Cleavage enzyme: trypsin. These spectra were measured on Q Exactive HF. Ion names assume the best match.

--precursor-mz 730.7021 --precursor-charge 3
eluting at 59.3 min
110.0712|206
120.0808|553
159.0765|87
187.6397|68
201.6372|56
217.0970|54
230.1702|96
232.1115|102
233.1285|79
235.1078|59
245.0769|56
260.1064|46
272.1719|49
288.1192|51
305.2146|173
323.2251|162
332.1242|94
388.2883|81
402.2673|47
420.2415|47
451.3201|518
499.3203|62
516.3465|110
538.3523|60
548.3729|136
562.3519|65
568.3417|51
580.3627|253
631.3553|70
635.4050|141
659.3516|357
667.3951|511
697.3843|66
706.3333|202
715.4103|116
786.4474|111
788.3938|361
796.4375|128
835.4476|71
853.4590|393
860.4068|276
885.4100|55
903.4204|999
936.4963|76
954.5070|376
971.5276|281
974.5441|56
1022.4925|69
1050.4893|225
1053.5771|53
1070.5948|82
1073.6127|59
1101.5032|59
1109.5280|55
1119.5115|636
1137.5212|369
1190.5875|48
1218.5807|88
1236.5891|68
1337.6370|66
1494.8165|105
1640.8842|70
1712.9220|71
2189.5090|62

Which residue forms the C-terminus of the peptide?
K, lysine.

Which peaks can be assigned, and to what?
- y(1), 451.3201
- y(2), 580.3627
- y(3), 667.3951
- y(4), 796.4375
- y(5), 853.4590
- y(6), 954.5070
- y(7), 1053.5771
- b(1), 402.2673
- b(2), 499.3203
- b(3), 659.3516
- b(4), 788.3938
- b(5), 903.4204
- b(6), 1050.4893
- b(7), 1137.5212
- b(8), 1236.5891
- b(9), 1337.6370
- y(2)-H2O, 562.3519
- y(5)-H2O, 835.4476
- y(6)-H2O, 936.4963
- b(5)-H2O, 885.4100
- b(7)-H2O, 1119.5115
- b(8)-H2O, 1218.5807
- a(3), 631.3553
- a(6), 1022.4925
- a(7), 1109.5280
- TG internal, 159.0765
- FS-H2O internal, 217.0970
- FS internal, 235.1078
- ED internal, 245.0769
- TGE internal, 288.1192
- Imm-F, 120.0808
- tag ion, 305.2146

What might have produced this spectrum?
(tmtpro)-PPC(cam)EDFSVTGESEK(tmtpro), 0.99